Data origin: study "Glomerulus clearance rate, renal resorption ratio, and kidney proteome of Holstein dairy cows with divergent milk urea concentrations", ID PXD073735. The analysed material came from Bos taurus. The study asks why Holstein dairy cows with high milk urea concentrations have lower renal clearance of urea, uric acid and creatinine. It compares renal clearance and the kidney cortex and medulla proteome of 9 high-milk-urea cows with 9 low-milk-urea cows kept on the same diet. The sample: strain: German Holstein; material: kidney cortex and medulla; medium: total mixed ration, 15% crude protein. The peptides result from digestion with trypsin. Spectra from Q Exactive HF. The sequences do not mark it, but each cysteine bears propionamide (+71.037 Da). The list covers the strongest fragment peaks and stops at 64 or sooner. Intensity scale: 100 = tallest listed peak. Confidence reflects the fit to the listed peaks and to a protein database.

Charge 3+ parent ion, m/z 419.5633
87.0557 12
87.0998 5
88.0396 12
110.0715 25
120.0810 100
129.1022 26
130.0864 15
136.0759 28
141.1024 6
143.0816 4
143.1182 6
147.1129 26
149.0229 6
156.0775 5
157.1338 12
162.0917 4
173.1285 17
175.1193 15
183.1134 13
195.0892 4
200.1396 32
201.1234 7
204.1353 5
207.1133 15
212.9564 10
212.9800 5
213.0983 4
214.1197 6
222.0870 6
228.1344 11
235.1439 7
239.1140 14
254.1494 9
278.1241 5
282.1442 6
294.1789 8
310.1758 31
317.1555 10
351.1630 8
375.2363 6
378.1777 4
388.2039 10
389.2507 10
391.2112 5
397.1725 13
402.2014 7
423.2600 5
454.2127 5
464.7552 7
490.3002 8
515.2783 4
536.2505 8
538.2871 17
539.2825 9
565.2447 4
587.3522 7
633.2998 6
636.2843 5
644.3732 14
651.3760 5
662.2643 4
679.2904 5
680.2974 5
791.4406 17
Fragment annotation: a1 (87.0557), imm. H (110.0715), imm. F (120.0810), y1 (175.1193), a2 (200.1396), b2 (228.1344), y5++ (294.1789), y3 (389.2507), y8++ (464.7552), y4 (490.3002), y9++ (515.2783), y5 (587.3522), y6 (644.3732), y7 (791.4406)
Suggested sequence: NITHFGPTTLR
Conf.: very high, 99%
Also possible: none found
Elemental formula: C56H89N17O16 | Mass error: +0.6 ppm | Intensity explained: 37% | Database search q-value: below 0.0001 | Taxon: Bos taurus | Measured neutral mass: 1255.668 Da